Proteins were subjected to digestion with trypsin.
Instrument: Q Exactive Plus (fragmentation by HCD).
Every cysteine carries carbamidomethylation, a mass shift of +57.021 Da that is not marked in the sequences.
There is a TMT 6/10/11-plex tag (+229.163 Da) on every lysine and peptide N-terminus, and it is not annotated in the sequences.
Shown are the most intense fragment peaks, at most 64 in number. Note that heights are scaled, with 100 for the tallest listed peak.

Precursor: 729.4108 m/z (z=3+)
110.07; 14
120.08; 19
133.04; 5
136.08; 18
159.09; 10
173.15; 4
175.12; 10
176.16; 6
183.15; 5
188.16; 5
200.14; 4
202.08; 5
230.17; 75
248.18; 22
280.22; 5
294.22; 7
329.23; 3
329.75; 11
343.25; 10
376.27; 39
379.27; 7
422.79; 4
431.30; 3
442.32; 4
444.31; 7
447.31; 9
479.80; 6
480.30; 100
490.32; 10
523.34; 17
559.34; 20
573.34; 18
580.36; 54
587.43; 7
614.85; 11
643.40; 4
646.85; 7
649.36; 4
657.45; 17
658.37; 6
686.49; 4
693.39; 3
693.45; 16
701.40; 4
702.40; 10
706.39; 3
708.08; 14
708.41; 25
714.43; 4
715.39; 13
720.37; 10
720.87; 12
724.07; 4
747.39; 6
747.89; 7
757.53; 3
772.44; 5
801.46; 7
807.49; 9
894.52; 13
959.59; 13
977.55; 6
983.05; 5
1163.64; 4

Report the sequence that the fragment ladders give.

A neutral mass of 2185.211 Da follows from the precursor at m/z 729.4108 with charge 3+.

Reading the y ions from the C-terminus, with water plus a proton (19.018) as the start:
y1 376.27: +357.25 = K(+229.16)
y2 523.34: +147.07 = F
y3 580.36: +57.02 = G
y4 693.45: +113.09 = L/I
y5 807.49: +114.04 = N
y6 894.52: +87.03 = S
Interval from the last y ion to the full peptide (MH+): 1291.70 = an open gap

Here is the b series, read from the N-terminus and starting from a proton (1.007):
b1 587.43: +586.42 = K(+229.16) with the terminal +229.16
b2 686.49: +99.06 = V
b3 757.53: +71.04 = A
b5 959.59: +202.06 = a gap (could be A + M, or D + S, in either order)

Between the cleavages of b 959.59 and y 894.52, by the precursor mass: 333.12 = a gap (could be M(+15.99) + W, in either order)

From these steps alone: KVA{202.06}{333.12}SNLGFK. Leu and Ile weigh the same, so both are written L.

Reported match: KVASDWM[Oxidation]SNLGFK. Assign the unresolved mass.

SD accounts for the 202.06 gap (calc. 202.059).
WM[Oxidation] accounts for the 333.12 gap (calc. 333.115).
Total: 2185.217 Da calculated, 2185.211 Da from the precursor.

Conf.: secure, 99%
Identified fragments:
480.30 → b5++
230.17 → tag ion
580.36 → y3
376.27 → y1
708.41 → precursor-CH4SO+++ iso1
120.08 → immonium F
573.34 → b6++
523.34 → y2
693.45 → y4
708.08 → precursor-CH4SO+++
894.52 → y6
959.59 → b5
159.09 → immonium W
807.49 → y5
646.85 → b7++
379.27 → b3++
747.89 → b9++ iso1
587.43 → b1
294.22 → b1++
747.39 → b9++
977.55 → y7-CH4SO
202.08 → int. SN
686.49 → b2
422.79 → b4++
1163.64 → y8-CH4SO
757.53 → b3